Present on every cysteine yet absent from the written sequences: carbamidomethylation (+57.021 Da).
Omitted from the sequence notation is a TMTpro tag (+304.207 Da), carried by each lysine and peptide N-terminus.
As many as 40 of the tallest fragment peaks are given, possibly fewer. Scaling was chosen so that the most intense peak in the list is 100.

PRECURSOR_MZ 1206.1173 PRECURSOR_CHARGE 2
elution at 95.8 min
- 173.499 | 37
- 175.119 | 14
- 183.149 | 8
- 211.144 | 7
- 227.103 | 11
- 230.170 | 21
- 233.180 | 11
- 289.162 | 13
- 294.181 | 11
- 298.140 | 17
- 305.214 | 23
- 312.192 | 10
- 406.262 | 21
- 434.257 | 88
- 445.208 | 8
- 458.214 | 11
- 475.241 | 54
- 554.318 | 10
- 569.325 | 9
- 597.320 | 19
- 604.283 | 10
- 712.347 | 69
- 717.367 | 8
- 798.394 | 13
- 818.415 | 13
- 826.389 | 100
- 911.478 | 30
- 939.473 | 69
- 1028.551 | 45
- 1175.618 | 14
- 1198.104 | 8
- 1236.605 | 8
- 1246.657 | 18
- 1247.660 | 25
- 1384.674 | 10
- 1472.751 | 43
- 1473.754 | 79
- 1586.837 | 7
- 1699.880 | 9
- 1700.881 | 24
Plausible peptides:
1) EYDNLPEAFPITLEWGGR (confidence 0.99)
Modifications: only the fixed ones
Monoisotopic mass: 2410.2130 Da
Error: +2.9 ppm
Matched intensity: 80%
Bond coverage: 14 of 17
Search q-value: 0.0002
Source protein: Deubiquitinating protein VCPIP1 (Vcpip1, Q8CF97)
Protein positions: 583-600
Observed mass: 2410.220 Da
Marked peaks: 175.119 [y1]; 183.149 [internal LP-CO]; 211.144 [internal LP]; 227.103 [internal PE]; 289.162 [y3]; 294.181 [internal PIT-H2O]; 298.140 [internal PEA]; 305.214 [tag ion]; 312.192 [internal PIT]; 406.262 [a1]; 434.257 [b1]; 445.208 [internal PEAF]; 458.214 [y4-NH3]; 475.241 [y4]; 554.318 [internal PITLE]; 569.325 [a2]; 597.320 [b2]; 604.283 [y5]; 712.347 [b3]; 717.367 [y6]; 798.394 [a4]; 818.415 [y7]; 826.389 [b4]; 911.478 [a5]; 939.473 [b5]; 1028.551 [y9]; 1175.618 [y10]; 1236.605 [b8]; 1246.657 [y11]; 1247.660 [y11 M+1]; 1472.751 [y13]; 1699.880 [y15]

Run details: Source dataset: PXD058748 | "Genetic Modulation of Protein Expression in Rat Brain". The sample derives from Rattus norvegicus. Experimental condition: material: whole brain. Enzyme used for proteolysis: trypsin. Spectra were acquired by HCD fragmentation; the instrument was Orbitrap Fusion.